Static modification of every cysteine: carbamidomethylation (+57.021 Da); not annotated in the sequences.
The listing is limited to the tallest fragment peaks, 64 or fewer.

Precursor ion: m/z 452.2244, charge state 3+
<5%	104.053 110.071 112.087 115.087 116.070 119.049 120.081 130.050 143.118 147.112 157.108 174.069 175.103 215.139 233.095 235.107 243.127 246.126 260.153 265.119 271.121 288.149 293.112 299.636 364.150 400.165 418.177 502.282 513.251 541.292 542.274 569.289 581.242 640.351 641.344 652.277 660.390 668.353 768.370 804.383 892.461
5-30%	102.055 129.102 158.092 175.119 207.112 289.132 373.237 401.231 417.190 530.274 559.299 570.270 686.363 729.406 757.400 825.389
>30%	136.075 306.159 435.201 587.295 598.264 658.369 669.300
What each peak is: y1 +R 175.119; y2 +M 306.159; y3 +E 435.201; y4 +Y 598.264; y4++ 299.636; y5 +A 669.300; y6 +V 768.370; y7 +G 825.389; b2 +RM 288.149; b3 +I 401.231; b4 +E 530.274; b5 +G 587.295; b6 +V 686.363; b7 +A 757.400; y1-H2O 157.108; y1-NH3 158.092; y2-NH3 289.132; y3-H2O 417.190; y3-NH3 418.177; y4-NH3 581.242; y5-NH3 652.277; b2-NH3 271.121; b4-NH3 513.251; b5-H2O 569.289; b5-NH3 570.270; b6-H2O 668.353; a2 260.153; a3 373.237; a4 502.282; a5 559.299; a6 658.369; a7 729.406; int AY-CO 207.112; int AY 235.107; int YE-CO 265.119; int YE 293.112; int AYE 364.150; imm E 102.055; imm M 104.053; imm R-NH3 112.087; imm Y 136.075
Best candidate: RMIEGVAYEMR
Chance of being right: 99%
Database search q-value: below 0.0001
Protein's organism: Mus musculus
Measured neutral mass: 1353.651 Da
Order taken from the database: R1-M2

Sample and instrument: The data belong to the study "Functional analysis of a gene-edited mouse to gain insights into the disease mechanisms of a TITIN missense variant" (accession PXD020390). The sample originates from Mus musculus. Recorded for this sample: material: heart. Peptides were generated by digestion with trypsin. Measurements were performed with Q Exactive as the instrument.